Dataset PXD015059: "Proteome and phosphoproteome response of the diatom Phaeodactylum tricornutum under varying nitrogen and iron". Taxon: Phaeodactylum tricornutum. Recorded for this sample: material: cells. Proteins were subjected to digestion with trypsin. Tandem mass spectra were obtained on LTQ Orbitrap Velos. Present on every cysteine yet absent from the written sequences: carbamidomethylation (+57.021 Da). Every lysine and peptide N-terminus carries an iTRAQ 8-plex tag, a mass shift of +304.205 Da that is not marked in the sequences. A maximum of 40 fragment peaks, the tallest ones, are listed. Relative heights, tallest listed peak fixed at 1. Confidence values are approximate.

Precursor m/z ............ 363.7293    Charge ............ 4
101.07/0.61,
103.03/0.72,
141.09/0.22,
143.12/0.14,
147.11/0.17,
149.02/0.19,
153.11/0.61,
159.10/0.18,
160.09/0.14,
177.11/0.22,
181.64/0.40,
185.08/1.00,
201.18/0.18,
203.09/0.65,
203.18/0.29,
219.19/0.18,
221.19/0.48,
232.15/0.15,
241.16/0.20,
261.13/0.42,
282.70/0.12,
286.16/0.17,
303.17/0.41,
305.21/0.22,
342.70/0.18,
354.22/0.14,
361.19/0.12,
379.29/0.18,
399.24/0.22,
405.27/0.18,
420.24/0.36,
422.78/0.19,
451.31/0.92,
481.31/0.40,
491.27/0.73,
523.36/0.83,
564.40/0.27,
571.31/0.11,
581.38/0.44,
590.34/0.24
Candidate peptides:
1. DAVQGLIK, near certain
Modifications: only the fixed ones
Chemical formula: C51[13C]14H114N16[15N]2O18
Calculated monoisotopic mass: 1450.8969 Da
Backbone bonds with an ion: 5 of 7
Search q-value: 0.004
Protein match: Lipoprotein, type 6 (PHATRDRAFT_54971, B7G935)
Location: 246-253
Species: Phaeodactylum tricornutum
Residues the ladder does not order: Q4-L6
Peak identities:
101.07	Imm-Q
282.70	y2²⁺
420.24	b1
451.31	y1
481.31	y6²⁺
491.27	b2
564.40	y2
590.34	b3